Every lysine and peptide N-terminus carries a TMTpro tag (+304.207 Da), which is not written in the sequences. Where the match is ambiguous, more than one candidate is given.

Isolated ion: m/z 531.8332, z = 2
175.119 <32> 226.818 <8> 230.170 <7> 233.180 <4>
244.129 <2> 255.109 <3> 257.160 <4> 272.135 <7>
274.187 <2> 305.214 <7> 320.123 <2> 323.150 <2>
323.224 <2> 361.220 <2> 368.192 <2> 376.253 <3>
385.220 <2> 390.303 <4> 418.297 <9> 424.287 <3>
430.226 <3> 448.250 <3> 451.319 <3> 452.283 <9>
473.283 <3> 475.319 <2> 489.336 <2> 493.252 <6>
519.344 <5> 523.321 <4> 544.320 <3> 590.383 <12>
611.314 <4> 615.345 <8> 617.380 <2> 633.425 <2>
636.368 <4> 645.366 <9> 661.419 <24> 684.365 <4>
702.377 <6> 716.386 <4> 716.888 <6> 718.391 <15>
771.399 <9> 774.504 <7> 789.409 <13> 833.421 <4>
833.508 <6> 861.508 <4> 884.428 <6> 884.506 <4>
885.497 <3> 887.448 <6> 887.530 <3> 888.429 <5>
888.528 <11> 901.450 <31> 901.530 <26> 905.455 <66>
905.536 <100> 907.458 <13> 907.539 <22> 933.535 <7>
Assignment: LTAAINR
Confidence: probable
Elemental formula: C40[13C]7H84N12[15N]2O13 | Calculated mass: 1061.6518 Da | Bonds covered: 6 of 6 | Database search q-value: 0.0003 | Neutral mass: 1061.652 Da | Order not shown by the fragments: none
Matched peaks:
175.119 <32> [y1] 226.818 <8> [?] 230.170 <7> [?] 233.180 <4> [?]
244.129 <2> [internal TAA] 255.109 <3> [?] 257.160 <4> [?] 272.135 <7> [y2-NH3]
274.187 <2> [?] 305.214 <7> [whole tag] 320.123 <2> [?] 323.150 <2> [?]
323.224 <2> [?] 361.220 <2> [?] 368.192 <2> [?] 376.253 <3> [?]
385.220 <2> [y3-NH3] 390.303 <4> [a1] 418.297 <9> [b1] 424.287 <3> [?]
430.226 <3> [?] 448.250 <3> [?] 451.319 <3> [?] 452.283 <9> [?]
473.283 <3> [y4] 475.319 <2> [?] 489.336 <2> [?] 493.252 <6> [?]
519.344 <5> [b2] 523.321 <4> [precursor-NH3^2+] 544.320 <3> [y5] 590.383 <12> [b3]
611.314 <4> [?] 615.345 <8> [?] 617.380 <2> [?] 633.425 <2> [a4]
636.368 <4> [?] 645.366 <9> [y6] 661.419 <24> [b4] 684.365 <4> [?]
702.377 <6> [?] 716.386 <4> [?] 716.888 <6> [?] 718.391 <15> [?]
771.399 <9> [?] 774.504 <7> [b5] 789.409 <13> [?] 833.421 <4> [?]
833.508 <6> [?] 861.508 <4> [?] 884.428 <6> [?] 884.506 <4> [?]
885.497 <3> [?] 887.448 <6> [?] 887.530 <3> [?] 888.429 <5> [?]
888.528 <11> [?] 901.450 <31> [?] 901.530 <26> [?] 905.455 <66> [?]
905.536 <100> [?] 907.458 <13> [?] 907.539 <22> [?] 933.535 <7> [?]

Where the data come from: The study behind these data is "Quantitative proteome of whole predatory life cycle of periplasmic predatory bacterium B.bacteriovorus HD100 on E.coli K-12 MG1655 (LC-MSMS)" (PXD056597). Sample origin: Bdellovibrio bacteriovorus HD100. Experimental condition: strain: HD100 and K-12 MG1655; material: cell pellet; genotype: wild type; medium: Ca/HEPES buffer. The protease here was trypsin. The spectra were recorded on Orbitrap Fusion Lumos.